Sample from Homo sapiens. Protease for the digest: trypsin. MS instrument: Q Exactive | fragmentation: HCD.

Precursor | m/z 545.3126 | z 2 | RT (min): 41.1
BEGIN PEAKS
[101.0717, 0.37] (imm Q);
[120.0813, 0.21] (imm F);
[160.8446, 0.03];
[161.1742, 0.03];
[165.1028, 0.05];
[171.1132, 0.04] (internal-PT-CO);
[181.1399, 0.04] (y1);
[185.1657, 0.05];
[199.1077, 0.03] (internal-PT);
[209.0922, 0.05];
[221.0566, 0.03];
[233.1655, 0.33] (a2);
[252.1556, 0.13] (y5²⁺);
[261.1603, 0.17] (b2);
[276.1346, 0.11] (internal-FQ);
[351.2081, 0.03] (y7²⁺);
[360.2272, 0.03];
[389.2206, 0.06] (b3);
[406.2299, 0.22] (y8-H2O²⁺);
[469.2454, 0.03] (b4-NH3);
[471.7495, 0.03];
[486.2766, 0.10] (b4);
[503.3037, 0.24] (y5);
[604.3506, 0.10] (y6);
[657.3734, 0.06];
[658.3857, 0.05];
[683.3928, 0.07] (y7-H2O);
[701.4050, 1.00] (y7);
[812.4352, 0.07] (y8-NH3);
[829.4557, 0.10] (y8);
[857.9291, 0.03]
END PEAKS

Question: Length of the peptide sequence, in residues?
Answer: 10 residues in total.

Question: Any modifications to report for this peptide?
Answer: Yes. The peptide carries the following: a heavy SILAC label on R10.

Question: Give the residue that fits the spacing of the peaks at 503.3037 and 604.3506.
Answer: The peaks are 101.0469 apart, matching threonine (T) with residue mass 101.0477.

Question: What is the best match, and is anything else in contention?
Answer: IFQPTPPGAR(+6) (99%)

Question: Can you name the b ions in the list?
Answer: b2, b3 and b4.

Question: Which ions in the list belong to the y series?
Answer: y1, y5, y6, y7 and y8.